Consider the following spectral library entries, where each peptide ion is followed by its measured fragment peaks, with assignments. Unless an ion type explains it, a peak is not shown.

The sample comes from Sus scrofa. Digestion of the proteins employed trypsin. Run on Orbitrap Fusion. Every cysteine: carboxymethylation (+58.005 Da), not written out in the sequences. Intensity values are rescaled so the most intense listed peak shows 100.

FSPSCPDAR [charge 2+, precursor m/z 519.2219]
120.081;24% <immonium F>
175.119;23% <y1>
207.113;28% <a2>
235.108;13% <b2>
246.156;43% <y2>
402.172;100% <y7^2>
458.238;81% <y4>
619.252;25% <y5>
706.283;33% <y6>
803.336;56% <y7>
Probability: 99%